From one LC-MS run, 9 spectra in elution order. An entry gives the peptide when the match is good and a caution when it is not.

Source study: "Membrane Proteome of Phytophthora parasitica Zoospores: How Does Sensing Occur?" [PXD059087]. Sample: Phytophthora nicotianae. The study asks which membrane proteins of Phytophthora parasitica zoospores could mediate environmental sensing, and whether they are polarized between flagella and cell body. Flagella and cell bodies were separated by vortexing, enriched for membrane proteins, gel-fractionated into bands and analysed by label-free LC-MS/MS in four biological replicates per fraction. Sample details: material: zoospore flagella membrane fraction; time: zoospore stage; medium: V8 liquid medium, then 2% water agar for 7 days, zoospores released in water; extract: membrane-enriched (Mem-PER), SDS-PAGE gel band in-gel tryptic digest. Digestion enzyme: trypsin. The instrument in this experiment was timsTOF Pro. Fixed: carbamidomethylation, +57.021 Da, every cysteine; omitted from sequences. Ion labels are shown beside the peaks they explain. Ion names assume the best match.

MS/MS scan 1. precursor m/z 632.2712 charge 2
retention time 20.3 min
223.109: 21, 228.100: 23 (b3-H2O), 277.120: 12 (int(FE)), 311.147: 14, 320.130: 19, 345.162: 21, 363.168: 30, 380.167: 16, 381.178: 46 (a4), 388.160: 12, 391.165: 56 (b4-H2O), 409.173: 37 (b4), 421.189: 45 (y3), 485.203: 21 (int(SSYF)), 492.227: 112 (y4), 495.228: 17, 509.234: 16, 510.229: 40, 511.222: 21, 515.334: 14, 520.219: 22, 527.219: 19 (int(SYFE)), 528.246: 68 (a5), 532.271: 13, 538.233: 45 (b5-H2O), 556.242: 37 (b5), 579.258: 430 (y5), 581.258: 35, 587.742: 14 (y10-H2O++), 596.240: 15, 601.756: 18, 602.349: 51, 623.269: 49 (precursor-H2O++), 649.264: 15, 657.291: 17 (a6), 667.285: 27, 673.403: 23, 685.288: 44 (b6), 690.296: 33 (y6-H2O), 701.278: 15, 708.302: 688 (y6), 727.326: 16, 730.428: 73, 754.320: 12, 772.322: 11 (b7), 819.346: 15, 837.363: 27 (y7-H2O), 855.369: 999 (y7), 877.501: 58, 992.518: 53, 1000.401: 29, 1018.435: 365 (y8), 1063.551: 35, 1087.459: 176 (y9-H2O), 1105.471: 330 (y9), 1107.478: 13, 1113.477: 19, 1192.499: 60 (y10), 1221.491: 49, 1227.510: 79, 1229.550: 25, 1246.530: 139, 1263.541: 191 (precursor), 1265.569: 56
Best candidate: ASSYFESAMDR, probability 99%

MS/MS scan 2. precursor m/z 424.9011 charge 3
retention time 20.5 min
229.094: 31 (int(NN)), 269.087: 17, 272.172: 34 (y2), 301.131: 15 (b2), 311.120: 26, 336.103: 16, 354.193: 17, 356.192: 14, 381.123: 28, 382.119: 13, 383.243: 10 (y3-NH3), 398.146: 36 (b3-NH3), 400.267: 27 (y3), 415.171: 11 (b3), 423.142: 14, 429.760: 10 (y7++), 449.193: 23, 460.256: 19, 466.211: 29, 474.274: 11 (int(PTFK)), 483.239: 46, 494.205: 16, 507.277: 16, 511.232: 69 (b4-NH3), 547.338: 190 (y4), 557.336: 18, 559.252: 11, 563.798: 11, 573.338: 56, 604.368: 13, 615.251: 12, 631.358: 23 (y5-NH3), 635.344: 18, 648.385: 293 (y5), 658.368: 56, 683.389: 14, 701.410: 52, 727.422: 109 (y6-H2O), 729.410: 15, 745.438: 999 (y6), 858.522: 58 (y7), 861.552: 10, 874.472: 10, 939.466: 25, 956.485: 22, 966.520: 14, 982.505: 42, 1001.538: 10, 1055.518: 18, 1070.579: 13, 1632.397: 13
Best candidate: WNNIPTFKPR, probability 99%

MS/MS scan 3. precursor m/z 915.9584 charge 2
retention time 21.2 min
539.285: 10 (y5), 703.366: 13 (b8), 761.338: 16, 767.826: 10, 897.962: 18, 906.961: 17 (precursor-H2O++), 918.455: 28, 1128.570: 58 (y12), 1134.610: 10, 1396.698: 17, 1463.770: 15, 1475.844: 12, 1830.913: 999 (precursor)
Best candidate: IGSSTGSLGSSSTVATSGFK, probability 60%

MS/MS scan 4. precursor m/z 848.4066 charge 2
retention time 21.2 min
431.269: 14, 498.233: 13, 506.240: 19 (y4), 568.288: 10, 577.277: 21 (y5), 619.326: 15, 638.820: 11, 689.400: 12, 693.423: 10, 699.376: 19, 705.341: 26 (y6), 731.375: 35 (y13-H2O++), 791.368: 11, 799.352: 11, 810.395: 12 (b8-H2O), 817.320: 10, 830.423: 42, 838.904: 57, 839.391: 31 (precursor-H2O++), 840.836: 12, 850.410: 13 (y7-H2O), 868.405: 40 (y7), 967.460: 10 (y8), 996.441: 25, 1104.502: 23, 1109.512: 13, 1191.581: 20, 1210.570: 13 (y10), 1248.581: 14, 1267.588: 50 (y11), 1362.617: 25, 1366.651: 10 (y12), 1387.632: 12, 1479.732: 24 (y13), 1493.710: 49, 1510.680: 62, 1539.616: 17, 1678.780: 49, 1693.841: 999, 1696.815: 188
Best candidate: ESLVGDQVYQAPM[Oxidation]SR, probability 90%

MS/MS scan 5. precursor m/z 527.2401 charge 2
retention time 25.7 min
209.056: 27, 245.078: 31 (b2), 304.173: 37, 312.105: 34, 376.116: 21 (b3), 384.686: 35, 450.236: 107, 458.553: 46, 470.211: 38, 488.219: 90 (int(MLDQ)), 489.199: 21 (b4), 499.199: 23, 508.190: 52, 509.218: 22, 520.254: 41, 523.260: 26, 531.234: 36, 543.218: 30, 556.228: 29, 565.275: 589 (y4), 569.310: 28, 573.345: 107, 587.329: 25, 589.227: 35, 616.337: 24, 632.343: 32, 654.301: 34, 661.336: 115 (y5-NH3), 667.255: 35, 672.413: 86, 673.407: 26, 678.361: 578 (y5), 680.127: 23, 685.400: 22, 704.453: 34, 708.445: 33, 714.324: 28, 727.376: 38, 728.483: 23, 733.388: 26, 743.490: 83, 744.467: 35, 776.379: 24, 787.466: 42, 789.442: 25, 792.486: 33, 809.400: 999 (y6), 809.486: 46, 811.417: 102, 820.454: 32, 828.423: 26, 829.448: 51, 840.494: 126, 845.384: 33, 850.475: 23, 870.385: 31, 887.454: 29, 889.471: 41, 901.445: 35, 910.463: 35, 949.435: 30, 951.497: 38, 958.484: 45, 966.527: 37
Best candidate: DEMLDQFR, probability 80%

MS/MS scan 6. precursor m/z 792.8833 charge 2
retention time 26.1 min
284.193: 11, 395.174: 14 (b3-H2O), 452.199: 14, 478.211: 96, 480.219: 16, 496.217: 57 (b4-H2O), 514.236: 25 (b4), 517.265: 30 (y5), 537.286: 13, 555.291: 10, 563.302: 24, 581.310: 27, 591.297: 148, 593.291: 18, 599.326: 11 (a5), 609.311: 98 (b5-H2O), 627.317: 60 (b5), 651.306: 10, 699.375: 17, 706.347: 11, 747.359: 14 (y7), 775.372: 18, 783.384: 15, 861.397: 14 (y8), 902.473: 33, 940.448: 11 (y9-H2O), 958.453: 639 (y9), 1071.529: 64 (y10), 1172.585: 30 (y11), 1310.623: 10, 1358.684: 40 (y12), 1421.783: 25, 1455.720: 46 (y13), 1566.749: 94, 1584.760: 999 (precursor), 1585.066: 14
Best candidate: EPWTIPNTEPDSAK, probability 99%

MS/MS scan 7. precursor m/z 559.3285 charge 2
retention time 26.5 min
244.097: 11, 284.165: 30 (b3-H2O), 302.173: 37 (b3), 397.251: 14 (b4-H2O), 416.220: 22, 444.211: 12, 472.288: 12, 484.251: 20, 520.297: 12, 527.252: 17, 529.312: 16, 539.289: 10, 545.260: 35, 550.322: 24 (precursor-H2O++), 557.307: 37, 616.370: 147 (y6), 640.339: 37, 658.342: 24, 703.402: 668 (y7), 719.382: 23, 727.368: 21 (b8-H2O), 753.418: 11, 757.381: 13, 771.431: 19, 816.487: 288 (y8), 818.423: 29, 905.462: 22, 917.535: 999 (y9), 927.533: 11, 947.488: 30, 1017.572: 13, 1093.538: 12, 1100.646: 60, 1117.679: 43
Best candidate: TVTISGDALLK, probability 90%

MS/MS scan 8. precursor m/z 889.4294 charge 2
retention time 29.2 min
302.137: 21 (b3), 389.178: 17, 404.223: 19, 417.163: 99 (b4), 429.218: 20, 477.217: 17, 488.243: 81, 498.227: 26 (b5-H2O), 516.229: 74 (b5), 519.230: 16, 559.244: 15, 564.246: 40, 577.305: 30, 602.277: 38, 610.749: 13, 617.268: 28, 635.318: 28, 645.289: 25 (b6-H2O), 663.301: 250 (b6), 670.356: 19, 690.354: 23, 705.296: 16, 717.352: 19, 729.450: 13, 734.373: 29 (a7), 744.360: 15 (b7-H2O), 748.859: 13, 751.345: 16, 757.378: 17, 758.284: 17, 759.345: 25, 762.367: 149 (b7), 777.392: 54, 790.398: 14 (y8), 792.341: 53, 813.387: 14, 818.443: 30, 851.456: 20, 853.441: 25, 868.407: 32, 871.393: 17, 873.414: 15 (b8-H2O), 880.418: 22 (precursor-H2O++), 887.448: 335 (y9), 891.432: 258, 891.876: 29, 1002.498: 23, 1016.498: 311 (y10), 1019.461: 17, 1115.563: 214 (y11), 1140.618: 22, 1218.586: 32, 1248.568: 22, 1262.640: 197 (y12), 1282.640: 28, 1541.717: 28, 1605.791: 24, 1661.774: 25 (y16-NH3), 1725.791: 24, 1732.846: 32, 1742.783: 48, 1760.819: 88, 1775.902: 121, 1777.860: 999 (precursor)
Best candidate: VSDDVFVEPDVTADAAK, probability 90%

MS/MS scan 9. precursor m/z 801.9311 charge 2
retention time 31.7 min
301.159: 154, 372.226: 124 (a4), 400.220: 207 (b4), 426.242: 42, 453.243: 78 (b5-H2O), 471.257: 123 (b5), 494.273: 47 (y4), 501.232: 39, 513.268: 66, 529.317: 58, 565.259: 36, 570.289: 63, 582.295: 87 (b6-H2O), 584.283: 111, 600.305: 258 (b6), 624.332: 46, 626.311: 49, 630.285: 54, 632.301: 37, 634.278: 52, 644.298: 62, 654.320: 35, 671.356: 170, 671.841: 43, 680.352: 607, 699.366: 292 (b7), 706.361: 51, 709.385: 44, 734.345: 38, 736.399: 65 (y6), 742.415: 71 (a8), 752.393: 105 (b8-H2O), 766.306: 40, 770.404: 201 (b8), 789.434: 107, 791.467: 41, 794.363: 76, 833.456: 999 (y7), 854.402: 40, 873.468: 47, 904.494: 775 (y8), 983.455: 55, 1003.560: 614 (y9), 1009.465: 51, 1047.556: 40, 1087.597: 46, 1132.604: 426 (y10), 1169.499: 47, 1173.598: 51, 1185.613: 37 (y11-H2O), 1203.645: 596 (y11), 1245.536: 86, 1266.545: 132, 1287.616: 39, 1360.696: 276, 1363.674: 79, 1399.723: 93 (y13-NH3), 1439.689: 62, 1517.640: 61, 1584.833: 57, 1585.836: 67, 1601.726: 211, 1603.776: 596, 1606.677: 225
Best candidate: SVNVAEVAPLEGYVR, probability 99%